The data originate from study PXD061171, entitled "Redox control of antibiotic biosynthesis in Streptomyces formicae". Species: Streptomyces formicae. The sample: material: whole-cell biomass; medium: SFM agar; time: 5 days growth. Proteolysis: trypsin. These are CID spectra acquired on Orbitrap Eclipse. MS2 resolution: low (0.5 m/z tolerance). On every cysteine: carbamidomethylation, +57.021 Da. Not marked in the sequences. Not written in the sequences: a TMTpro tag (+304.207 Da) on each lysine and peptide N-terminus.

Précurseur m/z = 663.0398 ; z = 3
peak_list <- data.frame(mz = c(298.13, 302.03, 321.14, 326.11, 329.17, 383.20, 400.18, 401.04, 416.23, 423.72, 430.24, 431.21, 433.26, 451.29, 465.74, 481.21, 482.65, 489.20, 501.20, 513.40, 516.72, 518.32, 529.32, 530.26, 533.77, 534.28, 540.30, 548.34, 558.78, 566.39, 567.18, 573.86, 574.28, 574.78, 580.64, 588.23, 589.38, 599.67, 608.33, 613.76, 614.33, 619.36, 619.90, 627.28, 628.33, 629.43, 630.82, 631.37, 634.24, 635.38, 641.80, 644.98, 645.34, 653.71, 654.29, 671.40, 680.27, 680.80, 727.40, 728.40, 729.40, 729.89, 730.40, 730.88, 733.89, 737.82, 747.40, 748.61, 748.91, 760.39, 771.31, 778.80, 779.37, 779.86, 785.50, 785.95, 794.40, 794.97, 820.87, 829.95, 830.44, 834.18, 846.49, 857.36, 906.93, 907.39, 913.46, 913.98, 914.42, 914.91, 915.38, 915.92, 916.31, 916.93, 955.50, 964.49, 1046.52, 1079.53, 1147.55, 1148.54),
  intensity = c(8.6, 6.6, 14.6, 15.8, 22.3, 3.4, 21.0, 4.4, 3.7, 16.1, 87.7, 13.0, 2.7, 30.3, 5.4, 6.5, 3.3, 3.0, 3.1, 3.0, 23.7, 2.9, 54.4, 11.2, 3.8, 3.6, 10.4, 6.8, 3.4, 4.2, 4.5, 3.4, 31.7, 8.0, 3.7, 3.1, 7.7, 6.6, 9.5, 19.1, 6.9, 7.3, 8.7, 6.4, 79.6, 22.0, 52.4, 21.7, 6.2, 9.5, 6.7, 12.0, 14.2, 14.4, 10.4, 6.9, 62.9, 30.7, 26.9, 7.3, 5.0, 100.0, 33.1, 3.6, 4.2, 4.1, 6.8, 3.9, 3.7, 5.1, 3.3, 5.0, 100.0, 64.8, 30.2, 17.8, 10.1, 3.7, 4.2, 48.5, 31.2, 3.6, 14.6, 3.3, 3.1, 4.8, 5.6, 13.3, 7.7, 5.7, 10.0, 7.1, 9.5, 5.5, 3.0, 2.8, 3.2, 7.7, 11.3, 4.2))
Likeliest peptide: AEELVDADLVVVPGTR [strong, 90%]
Calculated mass: 1986.0958 Da
Precursor mass error: +0.9 ppm
Share of listed intensity explained: 46%
Bond coverage: 9 of 15
Neutral mass: 1986.098 Da
Order taken from the database: A1-E3, D6-A7, P13-R16
Peak labels: {"y4+": 430.24, "y4+ isotope": 431.21, "y5+": 529.32, "y5+ isotope": 530.26, "b8++": 574.28, "y6+": 628.33, "y6+ isotope": 629.43, "b9++": 630.82, "b3+": 634.24, "b10++": 680.27, "y7+": 727.40, "y7+ isotope": 728.40, "b11++": 729.89, "b4+": 747.40, "b12++": 779.37, "b5+": 846.49, "y9+": 955.50, "b8+": 1147.55, "b8+ isotope": 1148.54}